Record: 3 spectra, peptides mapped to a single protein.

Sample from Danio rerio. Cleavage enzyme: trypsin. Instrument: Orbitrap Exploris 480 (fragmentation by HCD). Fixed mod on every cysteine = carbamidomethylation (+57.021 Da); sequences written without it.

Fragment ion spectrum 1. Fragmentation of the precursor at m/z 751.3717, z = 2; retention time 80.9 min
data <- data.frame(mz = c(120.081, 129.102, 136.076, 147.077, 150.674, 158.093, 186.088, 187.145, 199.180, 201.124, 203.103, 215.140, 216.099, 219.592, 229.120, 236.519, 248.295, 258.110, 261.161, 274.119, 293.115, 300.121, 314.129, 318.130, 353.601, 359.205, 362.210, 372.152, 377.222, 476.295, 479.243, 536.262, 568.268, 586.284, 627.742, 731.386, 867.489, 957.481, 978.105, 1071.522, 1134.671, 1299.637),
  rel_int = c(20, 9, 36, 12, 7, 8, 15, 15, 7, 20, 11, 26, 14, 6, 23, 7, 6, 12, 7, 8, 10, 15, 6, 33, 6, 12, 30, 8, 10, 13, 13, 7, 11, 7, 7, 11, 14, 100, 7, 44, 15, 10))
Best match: TTDINPECLVSPR
Conf.: 99%
Close rivals: none close
Peaks accounted for: y1-NH3 (158.093); internal DI-CO (201.124); b2 (203.103); internal DI (229.120); internal CL (274.119); b3-H2O (300.121); b3 (318.130); y3 (359.205); y8++ (479.243); y9++ (536.262); y6 (731.386); y8 (957.481); y9 (1071.522); y11 (1299.637)

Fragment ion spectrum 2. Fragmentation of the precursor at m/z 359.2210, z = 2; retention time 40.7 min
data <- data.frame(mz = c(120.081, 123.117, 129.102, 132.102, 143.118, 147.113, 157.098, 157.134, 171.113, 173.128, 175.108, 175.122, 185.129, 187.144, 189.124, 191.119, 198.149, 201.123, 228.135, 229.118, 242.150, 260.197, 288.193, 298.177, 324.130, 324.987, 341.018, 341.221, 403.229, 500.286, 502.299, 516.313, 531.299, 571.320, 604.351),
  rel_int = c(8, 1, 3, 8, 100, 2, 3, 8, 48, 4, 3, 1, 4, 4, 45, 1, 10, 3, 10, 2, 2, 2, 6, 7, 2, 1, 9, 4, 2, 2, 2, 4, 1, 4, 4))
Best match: IGGVMLK
Conf.: 90%
Close rivals: none close
Peaks accounted for: y1-H2O (129.102); a2 (143.118); y1 (147.113); internal GV (157.098); b2 (171.113); b3 (228.135); y2 (260.197); y6 (604.351)

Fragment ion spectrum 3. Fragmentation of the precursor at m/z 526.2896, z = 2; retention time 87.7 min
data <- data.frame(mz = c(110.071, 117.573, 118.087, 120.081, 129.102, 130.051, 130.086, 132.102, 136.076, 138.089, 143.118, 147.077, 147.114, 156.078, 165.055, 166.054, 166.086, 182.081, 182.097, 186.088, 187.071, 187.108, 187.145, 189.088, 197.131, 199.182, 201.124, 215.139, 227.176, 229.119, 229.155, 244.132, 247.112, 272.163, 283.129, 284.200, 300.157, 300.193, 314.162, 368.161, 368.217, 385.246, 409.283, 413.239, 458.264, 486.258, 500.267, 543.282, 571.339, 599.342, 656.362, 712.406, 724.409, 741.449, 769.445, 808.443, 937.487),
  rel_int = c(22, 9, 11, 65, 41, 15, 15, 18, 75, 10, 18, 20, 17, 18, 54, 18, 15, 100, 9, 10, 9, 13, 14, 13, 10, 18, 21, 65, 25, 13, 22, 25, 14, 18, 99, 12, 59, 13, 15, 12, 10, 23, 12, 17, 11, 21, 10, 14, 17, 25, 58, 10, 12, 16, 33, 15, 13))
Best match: KDELIGITY
Conf.: 99%
Close rivals: none close
Peaks accounted for: imm Y (136.076); y1 (182.081); b2 (244.132); internal GIT (272.163); y2 (283.129); internal LIG (284.200); internal IGIT (385.246); internal ELIG (413.239); a4 (458.264); b4 (486.258); b5 (599.342); b6 (656.362); a7 (741.449); b7 (769.445); y7 (808.443)

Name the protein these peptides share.
Fermitin family homolog 2 (fermt2, F1Q8X5).

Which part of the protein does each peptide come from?
IGGVMLK (41-47), TTDINPECLVSPR (510-522), KDELIGITY (586-594).

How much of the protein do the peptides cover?
Of 684 residues, they cover 29 (4%).